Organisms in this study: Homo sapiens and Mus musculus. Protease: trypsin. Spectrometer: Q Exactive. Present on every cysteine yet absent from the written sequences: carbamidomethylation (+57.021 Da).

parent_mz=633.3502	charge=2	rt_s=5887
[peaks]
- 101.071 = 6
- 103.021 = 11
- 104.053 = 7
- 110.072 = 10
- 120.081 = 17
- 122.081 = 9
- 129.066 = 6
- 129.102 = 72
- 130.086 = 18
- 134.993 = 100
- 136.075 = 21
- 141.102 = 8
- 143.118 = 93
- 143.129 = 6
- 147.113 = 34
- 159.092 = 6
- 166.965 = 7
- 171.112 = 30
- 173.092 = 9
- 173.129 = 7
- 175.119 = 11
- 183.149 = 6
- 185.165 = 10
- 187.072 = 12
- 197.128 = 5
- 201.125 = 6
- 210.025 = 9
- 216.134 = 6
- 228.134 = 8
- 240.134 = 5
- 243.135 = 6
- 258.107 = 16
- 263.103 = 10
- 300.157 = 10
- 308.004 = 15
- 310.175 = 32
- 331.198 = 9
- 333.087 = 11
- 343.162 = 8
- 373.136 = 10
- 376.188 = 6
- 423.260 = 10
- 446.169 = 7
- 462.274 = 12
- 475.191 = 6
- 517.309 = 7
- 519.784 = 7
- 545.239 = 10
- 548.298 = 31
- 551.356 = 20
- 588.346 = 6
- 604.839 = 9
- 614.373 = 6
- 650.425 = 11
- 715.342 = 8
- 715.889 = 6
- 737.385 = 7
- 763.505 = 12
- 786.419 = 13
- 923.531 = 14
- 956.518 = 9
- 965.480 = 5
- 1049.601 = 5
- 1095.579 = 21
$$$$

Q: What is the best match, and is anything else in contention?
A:
- GLGDCLVKIYK, 0.99

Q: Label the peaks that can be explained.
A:
147.113: y1 +K
310.175: y2 +Y
423.260: y3 +I
551.356: y4 +K
650.425: y5 +V
763.505: y6 +L
923.531: y7 +C
462.274: y7^2
519.784: y8^2 +D
1095.579: y9 +G
548.298: y9^2
604.839: y10^2 +L
171.112: b2 +GL
228.134: b3 +G
343.162: b4 +D
715.342: b7 +CLV
956.518: b9 +KI
129.102: y1-H2O
130.086: y1-NH3
143.118: a2
333.087: int. GDC
446.169: int. LGDC
136.075: imm. Y

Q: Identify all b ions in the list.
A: b2, b3, b4, b7 and b9.

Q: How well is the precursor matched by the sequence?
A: A theoretical m/z of 633.3497 puts the error at +0.7 ppm.

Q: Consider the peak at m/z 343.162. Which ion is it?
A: The annotation at m/z 343.162 is b4, which stands for the first 4 residues (GLGD), charge 1+.

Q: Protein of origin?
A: ADP/ATP translocase 2 (SLC25A5, P05141, Homo sapiens), residues 156 to 166 (shared; other genes: 1).